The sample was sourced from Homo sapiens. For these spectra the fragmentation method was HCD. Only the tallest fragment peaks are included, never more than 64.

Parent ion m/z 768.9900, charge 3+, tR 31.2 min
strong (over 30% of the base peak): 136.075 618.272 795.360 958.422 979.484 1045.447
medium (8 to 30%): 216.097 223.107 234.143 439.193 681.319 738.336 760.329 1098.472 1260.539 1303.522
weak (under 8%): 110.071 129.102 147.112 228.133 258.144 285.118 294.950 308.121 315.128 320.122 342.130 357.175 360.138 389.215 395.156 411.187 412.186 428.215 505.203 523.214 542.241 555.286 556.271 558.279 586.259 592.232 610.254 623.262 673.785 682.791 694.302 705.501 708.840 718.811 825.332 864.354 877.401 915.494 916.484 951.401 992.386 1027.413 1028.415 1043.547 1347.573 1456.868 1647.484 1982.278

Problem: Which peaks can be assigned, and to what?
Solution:
147.112,y1 +K
389.215,y3 +NQ
681.319,y5 +YE
738.336,y6 +G
795.360,y7 +G
958.422,y8 +Y
1045.447,y9 +S
1260.539,y11 +SQ
395.156,b4
523.214,b5 +Q
610.254,b6 +S
825.332,b8 +QS
129.102,y1-H2O
258.144,y2-NH3
320.122,b3-H2O
505.203,b5-H2O
592.232,b6-H2O
864.354,b9-H2O
1027.413,b10-H2O
1028.415,b10-NH3
216.097,internal QS
308.121,internal SYG
136.075,Imm-Y

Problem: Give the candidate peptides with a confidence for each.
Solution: SSYGQSQSGYSQSYGGYENQK
Confidence: near certain, 99%

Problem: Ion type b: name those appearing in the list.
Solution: b4, b5, b6 and b8.

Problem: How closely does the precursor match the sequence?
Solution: Taking 768.9928 as the calculated m/z, the error equals -3.7 ppm.

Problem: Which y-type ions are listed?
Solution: y1, y3, y5, y6, y7, y8, y9 and y11.

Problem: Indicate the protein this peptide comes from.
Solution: TATA-binding protein-associated factor 2N (TAF15, Q92804), residues 54 to 74.